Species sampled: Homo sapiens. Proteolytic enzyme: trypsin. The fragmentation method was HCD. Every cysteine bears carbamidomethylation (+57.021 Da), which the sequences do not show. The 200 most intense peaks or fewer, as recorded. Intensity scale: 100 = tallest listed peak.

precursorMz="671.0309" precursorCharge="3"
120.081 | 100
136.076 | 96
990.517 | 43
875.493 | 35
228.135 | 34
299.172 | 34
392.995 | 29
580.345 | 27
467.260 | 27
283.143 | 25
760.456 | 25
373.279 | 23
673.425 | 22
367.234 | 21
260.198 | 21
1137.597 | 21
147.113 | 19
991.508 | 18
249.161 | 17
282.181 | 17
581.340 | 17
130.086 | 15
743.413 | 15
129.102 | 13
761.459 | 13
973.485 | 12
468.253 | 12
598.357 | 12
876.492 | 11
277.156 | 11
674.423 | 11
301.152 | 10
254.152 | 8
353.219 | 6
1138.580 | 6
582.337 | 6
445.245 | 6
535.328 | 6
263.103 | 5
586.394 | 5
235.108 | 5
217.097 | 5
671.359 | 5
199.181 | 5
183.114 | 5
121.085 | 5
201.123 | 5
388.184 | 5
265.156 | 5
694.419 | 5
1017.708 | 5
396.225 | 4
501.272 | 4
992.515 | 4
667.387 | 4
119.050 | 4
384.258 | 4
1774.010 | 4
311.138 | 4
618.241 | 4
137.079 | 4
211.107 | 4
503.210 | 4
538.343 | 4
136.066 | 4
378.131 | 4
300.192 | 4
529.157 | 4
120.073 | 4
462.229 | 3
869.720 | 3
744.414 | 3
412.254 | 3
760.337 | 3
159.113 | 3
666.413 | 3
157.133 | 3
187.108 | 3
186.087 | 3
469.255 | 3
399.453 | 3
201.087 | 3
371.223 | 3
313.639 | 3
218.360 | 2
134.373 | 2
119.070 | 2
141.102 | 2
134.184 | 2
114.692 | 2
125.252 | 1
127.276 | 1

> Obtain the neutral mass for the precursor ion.
Evaluating 3 × (m/z − 1.00728) gives 2010.071 Da.

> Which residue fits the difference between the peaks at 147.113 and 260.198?
Spacing 113.085 -> leucine or isoleucine (L/I), residue mass 113.084.

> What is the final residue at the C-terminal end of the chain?
K, that is, lysine.

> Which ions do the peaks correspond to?
immonium F	120.081
immonium Y	136.076
y9	990.517
y8	875.493
b2	228.135
b3	299.172
b6-H2O	580.345
internal-YF-CO	283.143
y7	760.456
y3	373.279
y6	673.425
y2	260.198
y10	1137.597
y1	147.113
internal-LY-CO	249.161
internal-ISV-H2O	282.181
b6-NH3	581.340
y1-NH3	130.086
y1-H2O	129.102
y7+i	761.459
y9-NH3	973.485
b6	598.357
y8+i	876.492
internal-LY	277.156
y6+i	674.423
internal-SNV	301.152
internal-FD	263.103
y5	586.394
internal-FD-CO	235.108
internal-IS-H2O	183.114
immonium F+i	121.085
internal-IS	201.123
internal-SSNV	388.184
b7-NH3	694.419
internal-YF	311.138
immonium Y+i	137.079
b2-NH3	211.107
internal-FDD	378.131
internal-ISV	300.192
b4	412.254
internal-SV-CO	159.113
internal-SV	187.108
internal-NA	186.087

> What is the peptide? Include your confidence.
LNAISVLYFDDSSNVILK
Assignment confidence: 99%

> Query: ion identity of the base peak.
The identity of the m/z 120.081 peak is immonium F: the immonium ion of phenylalanine.

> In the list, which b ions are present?
b2, b3, b4 and b6.

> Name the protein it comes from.
Bone morphogenetic protein 5 (BMP5, P22003), residues 424 to 441 (other genes whose proteins hold it: 1).